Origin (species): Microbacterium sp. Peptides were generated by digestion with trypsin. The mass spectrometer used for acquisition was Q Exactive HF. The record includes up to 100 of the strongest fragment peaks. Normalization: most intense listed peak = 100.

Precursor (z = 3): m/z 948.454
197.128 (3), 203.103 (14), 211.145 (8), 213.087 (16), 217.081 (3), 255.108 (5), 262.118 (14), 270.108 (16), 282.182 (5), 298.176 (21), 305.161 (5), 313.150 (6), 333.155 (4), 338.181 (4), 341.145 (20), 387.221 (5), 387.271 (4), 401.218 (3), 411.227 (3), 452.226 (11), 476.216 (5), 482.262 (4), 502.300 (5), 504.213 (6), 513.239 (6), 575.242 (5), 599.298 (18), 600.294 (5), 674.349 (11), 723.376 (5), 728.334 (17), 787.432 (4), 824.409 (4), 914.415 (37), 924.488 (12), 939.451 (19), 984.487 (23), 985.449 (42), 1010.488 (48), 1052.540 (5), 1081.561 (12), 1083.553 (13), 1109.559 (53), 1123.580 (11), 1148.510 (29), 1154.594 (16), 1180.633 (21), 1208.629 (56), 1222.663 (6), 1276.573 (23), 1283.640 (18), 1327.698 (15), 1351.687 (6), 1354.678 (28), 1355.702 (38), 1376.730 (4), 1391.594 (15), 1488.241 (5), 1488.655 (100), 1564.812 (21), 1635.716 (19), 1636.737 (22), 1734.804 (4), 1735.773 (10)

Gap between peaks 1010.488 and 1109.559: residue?
Difference 99.071, in line with valine (V) (residue mass 99.068).

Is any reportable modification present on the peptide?
Negative.

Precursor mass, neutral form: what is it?
That works out to 2842.340 Da: (m/z − 1.00728) × 3.

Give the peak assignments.
y_2 (338.181); y_3 (452.226); y_4 (599.298); y_5 (728.334); y_6 (914.415); y_7 (985.449); y_8 (1148.510); y_10 (1276.573); y_11 (1391.594); y_12 (1488.655); y_13 (1635.716); y_14 (1734.804); b_5 (513.239); b_7 (723.376); b_9 (939.451); b_10 (1010.488); b_11 (1109.559); b_12 (1208.629); b_13 (1355.702); b_2-NH3 (255.108); a_11 (1081.561); a_12 (1180.633); a_13 (1327.698); int PL (211.145); int PD (213.087); int TD (217.081); int FN (262.118); int PDG (270.108); int SPL (298.176); int PDGA (341.145); int PDGAYA (575.242)

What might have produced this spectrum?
{"DRPGSPLTDAVVFPDGAYAWEFNYR": "99%"}
Looks chimeric with: TTIAM(+15.99)GEESTEITLEVAQHLGDDLVR, charge 3, m/z 948.80; its peaks: b_2 (203.103); b_4 (387.221); y_3 (387.271); y_4 (502.300); y_6 (674.349); y_7 (787.432); y_8 (924.488); y_9 (1052.540); y_10 (1123.580); y_12 (1351.687)